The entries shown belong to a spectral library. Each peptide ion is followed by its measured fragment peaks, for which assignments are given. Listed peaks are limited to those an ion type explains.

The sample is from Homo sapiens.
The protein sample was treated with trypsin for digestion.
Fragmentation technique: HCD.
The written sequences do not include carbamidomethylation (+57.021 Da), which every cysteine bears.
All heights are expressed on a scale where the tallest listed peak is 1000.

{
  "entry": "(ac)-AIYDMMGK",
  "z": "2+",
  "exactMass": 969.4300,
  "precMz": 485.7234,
  "productMz": [199.1448,744.3074,129.1028,204.1349,227.1401,335.1752,466.2175,410.1398,136.0762,279.0988,581.2406,505.2319,147.1133,130.0870],
  "height": [1000,593,168,153,134,128,117,114,91,86,84,57,38,19],
  "annotation": ["a2","y6","y1-H2O","y2","b2","y3","y4","int(YDM)","immonium Y","int(YD)","y5","b4","y1","y1-NH3"]
}
Match confidence: almost certain